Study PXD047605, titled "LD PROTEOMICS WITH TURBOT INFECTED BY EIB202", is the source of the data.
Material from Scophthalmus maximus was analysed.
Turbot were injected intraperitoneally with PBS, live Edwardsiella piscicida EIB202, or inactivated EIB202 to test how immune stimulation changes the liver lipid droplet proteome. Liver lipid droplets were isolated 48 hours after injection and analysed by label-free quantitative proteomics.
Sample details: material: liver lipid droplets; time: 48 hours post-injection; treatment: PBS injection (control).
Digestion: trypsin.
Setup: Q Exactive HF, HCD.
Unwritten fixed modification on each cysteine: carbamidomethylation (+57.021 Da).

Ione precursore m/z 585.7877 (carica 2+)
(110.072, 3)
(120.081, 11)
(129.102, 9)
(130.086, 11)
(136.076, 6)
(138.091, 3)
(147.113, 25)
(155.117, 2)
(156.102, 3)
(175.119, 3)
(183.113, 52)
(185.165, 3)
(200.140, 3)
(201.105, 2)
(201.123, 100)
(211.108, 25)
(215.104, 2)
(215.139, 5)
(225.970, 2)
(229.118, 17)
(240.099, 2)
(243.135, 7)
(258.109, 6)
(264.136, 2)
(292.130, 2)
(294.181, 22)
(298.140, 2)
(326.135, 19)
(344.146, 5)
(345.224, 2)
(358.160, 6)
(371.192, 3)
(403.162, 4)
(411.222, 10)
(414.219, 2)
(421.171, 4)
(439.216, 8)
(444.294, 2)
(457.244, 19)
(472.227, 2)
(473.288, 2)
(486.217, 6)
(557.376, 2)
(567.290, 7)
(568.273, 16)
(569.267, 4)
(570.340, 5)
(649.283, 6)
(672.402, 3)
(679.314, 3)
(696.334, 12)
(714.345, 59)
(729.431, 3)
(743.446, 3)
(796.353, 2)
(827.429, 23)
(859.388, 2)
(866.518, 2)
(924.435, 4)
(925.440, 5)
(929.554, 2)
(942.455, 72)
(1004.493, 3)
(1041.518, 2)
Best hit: EVDLEQYFK
Confidence: high, 99%
Next best: none found
Mods: none | Molecular formula: C54H79N11O18 | Calculated monoisotopic mass: 1169.5605 Da | Share of listed intensity explained: 77% | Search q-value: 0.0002 | Protein: 2',3'-cyclic-nucleotide 3'-phosphodiesterase (cnp, A0A8D3A4N8) | Organism: Scophthalmus maximus | Neutral mass: 1169.561 Da
Ion assignments: 120.081 is imm F, 129.102 is y_1-H2O+, 130.086 is y_1-NH3+, 136.076 is imm Y, 147.113 is y_1+, 201.123 is a_2+, 211.108 is b_2-H2O+, 215.104 is internal VD, 215.139 is internal LE-CO, 229.118 is b_2+, 240.099 is internal EQ-H2O, 243.135 is internal LE, 258.109 is internal EQ, 264.136 is internal QY-CO, 292.130 is internal QY, 294.181 is y_2+, 326.135 is b_3-H2O+, 344.146 is b_3+, 358.160 is internal DLE, 371.192 is internal LEQ, 403.162 is internal EQY-H2O, 414.219 is y_6++, 421.171 is internal EQY, 439.216 is b_4-H2O+, 457.244 is y_3+, 486.217 is internal DLEQ, 567.290 is y_4-H2O+, 568.273 is y_4-NH3+, 714.345 is y_5+, 827.429 is y_6+, 859.388 is b_7-H2O+, 942.455 is y_7+, 1041.518 is y_8+